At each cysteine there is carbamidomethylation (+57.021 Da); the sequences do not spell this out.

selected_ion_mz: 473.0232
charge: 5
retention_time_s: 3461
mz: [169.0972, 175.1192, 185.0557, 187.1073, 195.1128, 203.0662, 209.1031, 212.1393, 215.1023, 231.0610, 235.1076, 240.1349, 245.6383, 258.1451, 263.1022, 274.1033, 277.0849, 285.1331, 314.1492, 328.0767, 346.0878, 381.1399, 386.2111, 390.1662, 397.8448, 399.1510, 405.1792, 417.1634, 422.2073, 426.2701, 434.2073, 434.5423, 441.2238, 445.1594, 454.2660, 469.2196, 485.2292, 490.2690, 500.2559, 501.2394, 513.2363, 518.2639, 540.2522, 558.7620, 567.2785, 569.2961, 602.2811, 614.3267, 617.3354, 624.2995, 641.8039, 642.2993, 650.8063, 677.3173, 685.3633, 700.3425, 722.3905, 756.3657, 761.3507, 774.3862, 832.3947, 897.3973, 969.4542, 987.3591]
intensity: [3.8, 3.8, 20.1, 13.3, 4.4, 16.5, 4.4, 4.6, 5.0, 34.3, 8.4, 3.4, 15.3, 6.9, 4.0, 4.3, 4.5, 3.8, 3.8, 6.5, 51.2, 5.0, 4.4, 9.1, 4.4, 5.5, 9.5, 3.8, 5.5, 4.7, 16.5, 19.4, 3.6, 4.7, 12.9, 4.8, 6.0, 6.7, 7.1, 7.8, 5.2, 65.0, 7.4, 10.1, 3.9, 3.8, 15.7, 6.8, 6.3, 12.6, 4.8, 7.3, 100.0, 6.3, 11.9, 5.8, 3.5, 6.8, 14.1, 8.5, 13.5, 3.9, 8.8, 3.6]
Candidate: KM[+15.9949]EIVDDDVPSFHAHGYQEK
ID confidence: 0.99
Modifications: oxidation on M2
Chemical formula: C103H153N27O35S
Calculated mass: 2360.0743 Da
Mass error: +2.2 ppm
Intensity explained: 76%
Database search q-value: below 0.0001
Source protein: Beta-crystallin B2 (Crybb2, P62696)
Position in protein: 121-140
Protein's organism: Mus musculus
Precursor neutral mass: 2360.080 Da
Residues whose order the peaks leave open: K1-E3, Y17-K20
Fragment ions: 187.11 is internal-VD-CO; 203.07 is internal-DD-CO; 209.10 is internal-HA; 212.14 is b2-CH4SO; 215.10 is internal-VD; 231.06 is internal-DD; 235.11 is internal-SF; 258.15 is y2-H2O; 277.08 is internal-M[+15.9949]E; 285.13 is internal-FH; 346.09 is internal-DDD; 390.17 is internal-M[+15.9949]EI; 405.18 is b3; 434.21 is y11^3+; 434.54 is y11^3+ 13C; 445.16 is internal-VDDD; 454.27 is b4-CH4SO; 469.22 is internal-PSFH; 485.23 is y8^2+; 490.27 is a4; 500.26 is b4-H2O; 501.24 is b4-NH3; 518.26 is b4; 558.76 is y9^2+; 567.28 is y4; 602.28 is y10^2+; 617.34 is b5; 624.30 is y5; 641.80 is y11-H2O^2+; 642.30 is y11-NH3^2+; 650.81 is y11^2+; 677.32 is internal-PSFHAH; 700.34 is y12^2+; 761.35 is y6; 832.39 is y7; 969.45 is y8

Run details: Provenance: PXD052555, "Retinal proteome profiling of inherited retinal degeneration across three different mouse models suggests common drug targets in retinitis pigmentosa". Sample organism: Mus musculus. Digest: trypsin. The mass spectrometer used was Q Exactive, with HCD as the fragmentation method.